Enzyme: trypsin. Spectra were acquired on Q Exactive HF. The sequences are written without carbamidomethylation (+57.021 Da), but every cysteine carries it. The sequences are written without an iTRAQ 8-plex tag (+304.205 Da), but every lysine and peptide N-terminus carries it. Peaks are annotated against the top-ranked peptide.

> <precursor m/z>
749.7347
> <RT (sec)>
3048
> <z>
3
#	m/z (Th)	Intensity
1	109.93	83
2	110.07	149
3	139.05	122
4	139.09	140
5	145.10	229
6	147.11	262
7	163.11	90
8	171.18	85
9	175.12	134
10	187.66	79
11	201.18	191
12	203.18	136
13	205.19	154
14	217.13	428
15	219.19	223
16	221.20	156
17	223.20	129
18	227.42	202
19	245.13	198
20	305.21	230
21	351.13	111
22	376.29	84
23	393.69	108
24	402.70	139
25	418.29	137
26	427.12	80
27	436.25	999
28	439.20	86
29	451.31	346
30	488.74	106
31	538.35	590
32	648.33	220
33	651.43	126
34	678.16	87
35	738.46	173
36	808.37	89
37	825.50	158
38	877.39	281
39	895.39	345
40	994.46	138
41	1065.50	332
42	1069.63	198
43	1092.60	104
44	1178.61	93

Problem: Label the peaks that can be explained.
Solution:
451.31: y(1) +K
538.35: y(2) +S
651.43: y(3) +I
738.46: y(4) +S
825.50: y(5) +S
1069.63: y(7) +PF
436.25: b(1) +M
648.33: b(3) +PD
808.37: b(4) +C
895.39: b(5) +S
994.46: b(6) +V
1065.50: b(7) +A
1178.61: b(8) +L
877.39: b(5)-H2O
217.13: internal PF-CO
245.13: internal PF
305.21: whole tag

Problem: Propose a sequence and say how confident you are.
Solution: MPDCSVALPFSSISK
ID confidence: almost certain, 99%
Competing matches: none

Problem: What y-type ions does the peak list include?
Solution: y1, y2, y3, y4, y5 and y7.

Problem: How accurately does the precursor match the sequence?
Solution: The calculated m/z equals 749.7373; accordingly, the error equals -3.5 ppm.

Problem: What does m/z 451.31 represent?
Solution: m/z 451.31 is y(1): the last residue (K), charge 1+.